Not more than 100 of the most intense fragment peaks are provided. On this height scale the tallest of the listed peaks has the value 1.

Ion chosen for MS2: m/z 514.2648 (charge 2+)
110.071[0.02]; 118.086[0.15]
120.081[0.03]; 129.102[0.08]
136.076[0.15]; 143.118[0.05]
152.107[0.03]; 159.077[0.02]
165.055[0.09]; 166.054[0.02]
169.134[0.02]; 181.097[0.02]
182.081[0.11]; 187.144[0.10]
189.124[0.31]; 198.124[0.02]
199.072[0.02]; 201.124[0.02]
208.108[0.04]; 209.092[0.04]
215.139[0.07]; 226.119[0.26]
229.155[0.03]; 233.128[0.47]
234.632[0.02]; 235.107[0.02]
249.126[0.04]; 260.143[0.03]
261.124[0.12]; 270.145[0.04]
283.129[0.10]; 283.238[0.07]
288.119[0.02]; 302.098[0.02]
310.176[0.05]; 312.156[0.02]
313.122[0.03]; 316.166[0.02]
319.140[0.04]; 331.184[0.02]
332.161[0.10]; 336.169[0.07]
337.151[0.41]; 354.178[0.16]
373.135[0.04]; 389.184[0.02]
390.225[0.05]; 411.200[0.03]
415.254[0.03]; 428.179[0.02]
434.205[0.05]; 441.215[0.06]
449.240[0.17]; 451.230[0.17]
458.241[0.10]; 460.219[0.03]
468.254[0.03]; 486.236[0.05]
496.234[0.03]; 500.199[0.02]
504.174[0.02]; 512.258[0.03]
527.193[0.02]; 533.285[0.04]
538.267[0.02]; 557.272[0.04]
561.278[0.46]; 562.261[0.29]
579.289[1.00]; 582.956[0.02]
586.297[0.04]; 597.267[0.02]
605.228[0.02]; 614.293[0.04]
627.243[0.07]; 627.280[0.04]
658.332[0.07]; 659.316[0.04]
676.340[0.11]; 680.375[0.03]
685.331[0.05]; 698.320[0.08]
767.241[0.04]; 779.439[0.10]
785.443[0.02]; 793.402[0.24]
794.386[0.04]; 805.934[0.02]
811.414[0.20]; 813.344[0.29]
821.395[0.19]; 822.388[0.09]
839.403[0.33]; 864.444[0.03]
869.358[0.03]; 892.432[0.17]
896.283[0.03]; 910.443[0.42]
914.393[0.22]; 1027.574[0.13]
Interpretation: QPQPQPYAV
Probability: 99%
Could also be: none
Calculated monoisotopic mass: 1026.5134 Da | Intensity explained: 64% | Cleavages seen: 7 of 8 | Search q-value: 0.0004 | Protein: G protein pathway suppressor 2 (GPS2, Q13227) | Protein positions: 224-232
Assignments:
579.289: b5
233.128: internal-PY-CO
561.278: b5-H2O
910.443: b8
337.151: b3-NH3
839.403: b7
189.124: y2
562.261: b5-NH3
226.119: b2
811.414: a7
821.395: b7-H2O
892.432: b8-H2O
451.230: b4
449.240: y4
354.178: b3
118.086: y1
136.076: immonium Y
261.124: internal-PY
676.340: b6
332.161: internal-PYA
658.332: b6-H2O
336.169: b3-H2O
434.205: b4-NH3
486.236: internal-PQPY
209.092: b2-NH3
208.108: b2-H2O
557.272: internal-PQPYA
659.316: b6-NH3
460.219: internal-QPYA
198.124: a2
235.107: internal-YA
389.184: internal-QPY
Looks chimeric with: LTDADAMKY [z=2] - y1 182.081, b2 215.139, y2 310.176, y3 441.215, y4 512.258, y5 627.280, y6 698.320, y7 813.344, y8 914.393

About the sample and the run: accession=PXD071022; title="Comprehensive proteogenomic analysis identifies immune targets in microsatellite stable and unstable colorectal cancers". Material from Homo sapiens was analysed. Recorded for this sample: material: primary tumor tissue (large intestine); clinical group: mucinous adenocarcinoma; extract: HLA class I peptides (W6/32 immunoprecipitation). Digestion enzyme: none used. Acquisition instrument: Orbitrap Ascend.